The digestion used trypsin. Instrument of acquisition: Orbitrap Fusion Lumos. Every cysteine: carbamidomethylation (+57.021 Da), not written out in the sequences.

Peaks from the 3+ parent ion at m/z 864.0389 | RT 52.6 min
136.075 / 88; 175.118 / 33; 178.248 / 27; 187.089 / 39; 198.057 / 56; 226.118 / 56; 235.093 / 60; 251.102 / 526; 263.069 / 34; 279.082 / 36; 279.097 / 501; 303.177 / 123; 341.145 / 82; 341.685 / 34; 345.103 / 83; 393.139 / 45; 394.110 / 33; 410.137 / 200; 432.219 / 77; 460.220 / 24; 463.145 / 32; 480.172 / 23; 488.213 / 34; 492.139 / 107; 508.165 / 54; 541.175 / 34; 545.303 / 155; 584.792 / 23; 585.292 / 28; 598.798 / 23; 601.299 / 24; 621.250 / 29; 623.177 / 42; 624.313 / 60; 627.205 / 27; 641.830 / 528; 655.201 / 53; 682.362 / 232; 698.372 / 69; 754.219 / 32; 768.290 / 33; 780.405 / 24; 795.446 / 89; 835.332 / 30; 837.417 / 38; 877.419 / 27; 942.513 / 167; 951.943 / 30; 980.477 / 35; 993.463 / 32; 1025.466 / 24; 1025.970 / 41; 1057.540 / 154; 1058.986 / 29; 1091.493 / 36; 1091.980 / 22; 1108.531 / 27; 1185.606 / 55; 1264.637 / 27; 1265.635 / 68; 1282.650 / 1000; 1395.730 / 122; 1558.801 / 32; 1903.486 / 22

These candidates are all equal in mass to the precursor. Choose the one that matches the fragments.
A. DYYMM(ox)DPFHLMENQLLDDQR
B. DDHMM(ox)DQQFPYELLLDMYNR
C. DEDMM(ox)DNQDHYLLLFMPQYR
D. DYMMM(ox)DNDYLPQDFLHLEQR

Selected: D, DYMMM(ox)DNDYLPQDFLHLEQR.

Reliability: 0.99
Peak labels:
136.075 → Imm-Y
175.118 → y1
226.118 → internal PQ
251.102 → a2
263.069 → internal M(ox)D
279.082 → internal MM(ox)
279.097 → b2
303.177 → y2
341.145 → internal PQD
341.685 → y5²⁺
345.103 → internal DND
393.139 → internal NDY
394.110 → internal MM(ox)D
410.137 → b3
432.219 → y3
488.213 → internal PQDF
492.139 → internal M(ox)DND
508.165 → internal DNDY
541.175 → b4
545.303 → y4
584.792 → y9-NH3²⁺
585.292 → y9-NH3²⁺+i
601.299 → internal PQDFL
641.830 → y10²⁺
682.362 → y5
698.372 → y11²⁺
795.446 → y6
837.417 → y13²⁺
942.513 → y7
951.943 → y15²⁺
993.463 → y16-CH4SO²⁺
1025.466 → y16²⁺
1025.970 → y16²⁺+i
1057.540 → y8
1185.606 → y9
1264.637 → y10-H2O
1265.635 → y10-NH3
1282.650 → y10
1395.730 → y11
1558.801 → y12